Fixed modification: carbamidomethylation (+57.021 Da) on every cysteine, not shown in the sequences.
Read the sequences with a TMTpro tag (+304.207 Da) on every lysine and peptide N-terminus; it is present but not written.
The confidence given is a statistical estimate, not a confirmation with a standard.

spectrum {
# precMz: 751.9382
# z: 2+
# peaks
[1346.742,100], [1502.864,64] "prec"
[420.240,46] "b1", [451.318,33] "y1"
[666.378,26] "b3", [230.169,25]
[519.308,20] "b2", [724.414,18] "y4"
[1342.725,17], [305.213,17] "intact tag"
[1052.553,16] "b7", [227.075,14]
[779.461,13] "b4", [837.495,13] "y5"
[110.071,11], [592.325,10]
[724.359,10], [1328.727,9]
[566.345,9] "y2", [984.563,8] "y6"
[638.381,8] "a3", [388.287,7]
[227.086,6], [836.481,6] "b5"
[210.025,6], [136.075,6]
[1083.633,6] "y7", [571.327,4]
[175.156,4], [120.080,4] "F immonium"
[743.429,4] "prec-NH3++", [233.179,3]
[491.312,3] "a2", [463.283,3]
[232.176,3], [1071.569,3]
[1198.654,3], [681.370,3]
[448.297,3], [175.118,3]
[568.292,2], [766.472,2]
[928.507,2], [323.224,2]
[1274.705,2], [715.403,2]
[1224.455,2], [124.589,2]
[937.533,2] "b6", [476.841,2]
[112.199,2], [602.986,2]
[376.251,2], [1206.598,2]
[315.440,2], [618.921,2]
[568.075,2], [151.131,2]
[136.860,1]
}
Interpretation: DVFLGTDK
Confidence: confident, 99%
Other candidates: none
Modified residues: only the fixed ones
Calculated mass: 1501.8637 Da
Error: -1.3 ppm
Intensity explained: 52%
Bond coverage: 7 of 7
Precursor neutral mass: 1501.862 Da
Residues the ladder does not order: none

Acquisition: The sample was digested using trypsin. The data come from Orbitrap Exploris 480. Processing: isotope clusters collapsed and converted to charge 1; other peaks left as measured.